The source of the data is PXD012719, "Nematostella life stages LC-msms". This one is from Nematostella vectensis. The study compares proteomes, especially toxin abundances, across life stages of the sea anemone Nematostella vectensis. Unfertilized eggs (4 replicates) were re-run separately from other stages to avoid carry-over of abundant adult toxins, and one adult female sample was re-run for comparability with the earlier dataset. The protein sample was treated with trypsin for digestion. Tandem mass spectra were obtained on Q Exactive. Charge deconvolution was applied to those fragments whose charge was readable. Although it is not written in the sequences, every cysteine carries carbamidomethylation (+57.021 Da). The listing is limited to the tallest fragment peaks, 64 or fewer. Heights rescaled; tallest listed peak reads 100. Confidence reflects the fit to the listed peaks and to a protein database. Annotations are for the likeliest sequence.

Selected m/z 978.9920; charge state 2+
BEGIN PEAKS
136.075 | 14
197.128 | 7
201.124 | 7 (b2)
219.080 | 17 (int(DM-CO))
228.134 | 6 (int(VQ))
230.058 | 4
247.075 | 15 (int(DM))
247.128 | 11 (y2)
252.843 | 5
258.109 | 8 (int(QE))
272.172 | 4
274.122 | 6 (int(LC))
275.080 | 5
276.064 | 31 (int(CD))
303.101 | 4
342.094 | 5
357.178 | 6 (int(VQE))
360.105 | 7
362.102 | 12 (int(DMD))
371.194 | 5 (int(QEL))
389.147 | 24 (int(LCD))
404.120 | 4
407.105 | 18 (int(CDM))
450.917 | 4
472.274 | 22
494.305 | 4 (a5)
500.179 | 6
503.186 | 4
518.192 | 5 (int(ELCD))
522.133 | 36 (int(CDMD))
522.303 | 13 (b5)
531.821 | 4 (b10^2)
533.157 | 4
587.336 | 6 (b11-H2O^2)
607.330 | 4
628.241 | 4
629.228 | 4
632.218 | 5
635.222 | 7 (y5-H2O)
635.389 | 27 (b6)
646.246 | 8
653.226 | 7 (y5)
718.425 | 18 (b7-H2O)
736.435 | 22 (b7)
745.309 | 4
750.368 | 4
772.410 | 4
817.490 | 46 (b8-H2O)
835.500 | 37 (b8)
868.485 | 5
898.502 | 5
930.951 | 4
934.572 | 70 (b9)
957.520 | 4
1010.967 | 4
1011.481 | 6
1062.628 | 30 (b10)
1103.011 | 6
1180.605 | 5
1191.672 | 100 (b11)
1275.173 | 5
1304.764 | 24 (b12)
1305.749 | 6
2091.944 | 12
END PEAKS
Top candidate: VTLAHLTVVQELCDMDL - very high
Modified residues: only the fixed ones
Molecular formula: C84H141N21O28S2
Calculated mass: 1955.9696 Da
Error: -0.1 ppm
Species: Nematostella vectensis
Termini: one end was not made by the enzyme